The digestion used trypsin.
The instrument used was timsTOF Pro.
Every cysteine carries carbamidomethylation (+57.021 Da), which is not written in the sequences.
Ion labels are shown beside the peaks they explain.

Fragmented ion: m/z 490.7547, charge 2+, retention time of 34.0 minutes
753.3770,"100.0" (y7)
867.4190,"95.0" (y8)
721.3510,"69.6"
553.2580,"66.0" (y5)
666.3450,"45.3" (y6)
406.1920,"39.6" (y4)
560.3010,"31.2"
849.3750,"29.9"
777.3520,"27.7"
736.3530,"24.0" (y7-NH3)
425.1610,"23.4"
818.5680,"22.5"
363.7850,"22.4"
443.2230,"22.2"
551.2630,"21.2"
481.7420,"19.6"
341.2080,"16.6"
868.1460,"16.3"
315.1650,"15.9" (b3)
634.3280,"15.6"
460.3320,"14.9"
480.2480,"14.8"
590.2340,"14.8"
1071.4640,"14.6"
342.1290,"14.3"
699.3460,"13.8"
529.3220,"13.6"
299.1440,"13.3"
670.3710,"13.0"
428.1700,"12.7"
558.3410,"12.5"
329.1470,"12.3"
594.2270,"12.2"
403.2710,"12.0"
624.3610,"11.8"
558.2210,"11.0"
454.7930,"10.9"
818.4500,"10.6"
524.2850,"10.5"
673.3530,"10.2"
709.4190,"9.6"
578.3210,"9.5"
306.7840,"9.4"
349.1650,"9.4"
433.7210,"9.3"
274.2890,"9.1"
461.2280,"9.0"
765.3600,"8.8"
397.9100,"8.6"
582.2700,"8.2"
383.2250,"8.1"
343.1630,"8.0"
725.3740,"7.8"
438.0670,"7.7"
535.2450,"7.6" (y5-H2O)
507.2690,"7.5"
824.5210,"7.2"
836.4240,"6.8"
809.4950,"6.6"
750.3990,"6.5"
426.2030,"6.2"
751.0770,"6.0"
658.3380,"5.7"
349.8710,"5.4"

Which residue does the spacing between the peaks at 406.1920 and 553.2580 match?
Gap 147.0660: phenylalanine (F), residue mass 147.0684.

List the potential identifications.
LNSLFGSDK
Assignment confidence: confident, 99%

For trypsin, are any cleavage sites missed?
No missed sites.